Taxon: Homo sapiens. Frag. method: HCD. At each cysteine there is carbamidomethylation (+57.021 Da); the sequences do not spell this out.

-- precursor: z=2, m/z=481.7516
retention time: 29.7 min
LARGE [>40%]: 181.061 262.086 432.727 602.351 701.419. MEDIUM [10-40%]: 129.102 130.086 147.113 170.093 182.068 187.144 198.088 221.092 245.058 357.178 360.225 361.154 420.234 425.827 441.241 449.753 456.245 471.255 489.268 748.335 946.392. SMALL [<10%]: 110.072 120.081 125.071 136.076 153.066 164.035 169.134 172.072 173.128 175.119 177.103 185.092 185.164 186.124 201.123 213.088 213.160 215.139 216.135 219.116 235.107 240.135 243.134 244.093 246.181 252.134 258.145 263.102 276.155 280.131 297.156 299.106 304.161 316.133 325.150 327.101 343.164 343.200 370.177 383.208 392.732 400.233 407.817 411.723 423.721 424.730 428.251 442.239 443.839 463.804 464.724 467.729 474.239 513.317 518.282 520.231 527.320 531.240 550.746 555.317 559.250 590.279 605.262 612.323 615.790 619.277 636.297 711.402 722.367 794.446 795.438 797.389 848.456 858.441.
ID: NM[Oxidation]VLENVK (confident, 99%)
Share of listed intensity explained: 47%
Taxon: Homo sapiens
Fragment ions:
129.102 → y1-H2O
130.086 → y1-NH3
147.113 → y1
198.088 → b2-CH4SO
245.058 → b2-NH3
246.181 → y2
262.086 → b2
297.156 → b3-CH4SO
325.150 → int(ENV-H2O)
343.164 → int(ENV)
343.200 → y3-NH3
357.178 → int(LEN)
360.225 → y3
361.154 → b3
392.732 → y7-CH4SO^2+
424.730 → y7^2+
449.753 → precursor-CH4SO^2+
456.245 → int(VLEN)
471.255 → y4-H2O
474.239 → b4
489.268 → y4
602.351 → y5
701.419 → y6
848.456 → y7